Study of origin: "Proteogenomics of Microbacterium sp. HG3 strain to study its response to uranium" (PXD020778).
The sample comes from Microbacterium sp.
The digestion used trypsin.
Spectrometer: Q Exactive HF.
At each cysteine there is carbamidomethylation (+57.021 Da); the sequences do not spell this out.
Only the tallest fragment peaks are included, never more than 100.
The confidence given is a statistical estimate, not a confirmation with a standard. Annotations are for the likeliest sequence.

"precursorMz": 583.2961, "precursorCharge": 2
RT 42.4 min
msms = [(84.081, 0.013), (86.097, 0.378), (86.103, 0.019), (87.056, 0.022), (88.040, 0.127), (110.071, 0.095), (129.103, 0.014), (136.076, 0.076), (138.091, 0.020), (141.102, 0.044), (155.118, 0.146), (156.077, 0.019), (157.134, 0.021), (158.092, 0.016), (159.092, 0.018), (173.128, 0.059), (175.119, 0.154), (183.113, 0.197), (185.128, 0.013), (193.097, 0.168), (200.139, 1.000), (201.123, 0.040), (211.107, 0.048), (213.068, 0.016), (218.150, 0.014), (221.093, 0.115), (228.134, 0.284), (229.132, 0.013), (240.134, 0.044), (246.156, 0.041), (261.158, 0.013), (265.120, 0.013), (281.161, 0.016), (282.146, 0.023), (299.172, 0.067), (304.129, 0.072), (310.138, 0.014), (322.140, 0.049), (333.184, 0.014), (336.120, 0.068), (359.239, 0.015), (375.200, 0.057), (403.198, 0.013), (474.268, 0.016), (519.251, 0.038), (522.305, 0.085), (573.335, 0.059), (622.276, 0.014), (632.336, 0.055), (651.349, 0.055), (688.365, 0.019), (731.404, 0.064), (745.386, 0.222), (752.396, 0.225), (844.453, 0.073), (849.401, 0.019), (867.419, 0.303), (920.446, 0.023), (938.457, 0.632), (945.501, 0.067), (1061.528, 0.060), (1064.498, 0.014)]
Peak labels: 86.097 = Imm-L/I, 87.056 = a1, 88.040 = Imm-D, 136.076 = Imm-Y, 157.134 = int. LA-CO, 158.092 = y1-NH3, 175.119 = y1, 185.128 = int. LA, 200.139 = a2, 211.107 = b2-NH3, 228.134 = b2, 229.132 = y2-NH3, 246.156 = y2, 281.161 = b3-H2O, 282.146 = b3-NH3, 299.172 = b3, 359.239 = y3, 522.305 = y4, 651.349 = y5, 752.396 = y6, 849.401 = y7-H2O, 867.419 = y7, 920.446 = b8, 938.457 = y8
Candidates, best first:
- NLADTEYLAR 99%
Precursor error: +0.1 ppm | Intensity explained: 64% | Measured neutral mass: 1164.578 Da | Residues the ladder does not order: N1-L2
Probable second peptide in the scan: GYTVGDVVAER [z=2] - 221.093 = b2, 322.140 = b3, 375.200 = y3, 474.268 = y4, 573.335 = y5, 688.365 = y6, 745.386 = y7, 844.453 = y8, 945.501 = y9